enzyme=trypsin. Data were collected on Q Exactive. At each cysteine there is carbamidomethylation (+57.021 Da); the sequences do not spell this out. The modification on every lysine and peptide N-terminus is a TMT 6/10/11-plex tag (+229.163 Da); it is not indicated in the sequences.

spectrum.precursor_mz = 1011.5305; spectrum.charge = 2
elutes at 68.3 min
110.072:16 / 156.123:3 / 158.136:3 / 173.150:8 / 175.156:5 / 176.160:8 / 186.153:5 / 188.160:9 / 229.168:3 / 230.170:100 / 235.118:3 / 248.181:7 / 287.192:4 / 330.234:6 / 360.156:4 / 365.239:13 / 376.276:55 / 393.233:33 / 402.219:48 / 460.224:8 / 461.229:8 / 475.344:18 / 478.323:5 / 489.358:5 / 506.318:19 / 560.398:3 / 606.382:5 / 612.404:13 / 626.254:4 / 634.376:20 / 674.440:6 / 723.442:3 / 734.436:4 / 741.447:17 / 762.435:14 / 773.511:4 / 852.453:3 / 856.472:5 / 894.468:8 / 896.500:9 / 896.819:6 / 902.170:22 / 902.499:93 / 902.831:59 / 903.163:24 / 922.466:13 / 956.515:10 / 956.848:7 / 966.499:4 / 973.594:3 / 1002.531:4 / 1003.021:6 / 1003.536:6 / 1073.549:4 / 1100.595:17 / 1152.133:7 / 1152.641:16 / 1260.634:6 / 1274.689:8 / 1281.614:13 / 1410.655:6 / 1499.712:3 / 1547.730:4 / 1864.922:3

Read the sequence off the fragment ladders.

The precursor is at m/z 1011.5305, its charge is 2+, and its neutral mass is 2021.046 Da.

y-ion ladder, read starting at the C-terminus, from H2O plus a proton (19.018):
y1 376.276: +357.258 = K(+229.16)
y2 475.344: +99.068 = V
y3 612.404: +137.060 = H
y4 741.447: +129.043 = E
y5 856.472: +115.025 = D
y6 1003.536: +147.064 = F
y7 1100.595: +97.059 = P
y8 1260.634: +160.039 = C(+57.02)
Taking the last y ion from MH+ leaves 761.42 = a stretch that the mass alone does not identify

b-ion ladder, read starting at the N-terminus, from a single proton (1.007):
b1 393.233: +392.226 = Y with the terminal +229.16
b2 506.318: +113.085 = L/I
b3 634.376: +128.058 = Q
b4 762.435: +128.059 = Q
b5 922.466: +160.031 = C(+57.02)
b? 1281.614: +359.148 = a stretch that the mass alone does not identify
b? 1410.655: +129.041 = E
Interval from the last b ion to the full peptide (MH+ less H2O): 593.39 = a stretch that the mass alone does not identify

The peptide matched here is YLQQCPFDEHVK; its mass is calculated as 2021.045 Da. Telling L from I takes more than these masses.

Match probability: 99%
Annotated peaks: imm H (110.072), cleaved tag (230.170), int(PFD) (360.156), a1 (365.239), y1 (376.276), b1 (393.233), y2 (475.344), a2 (478.323), b2 (506.318), a3 (606.382), y3 (612.404), int(PFDEH) (626.254), b3 (634.376), y4-18 (723.442), a4 (734.436), y4 (741.447), b4 (762.435), y5 (856.472), a5 (894.468), b5 (922.466), prec-18(2+) (1002.531), prec-17(2+) (1003.021), y6 (1003.536), y7 (1100.595), y8 (1260.634), b8 (1281.614), b9 (1410.655), y10-17 (1499.712)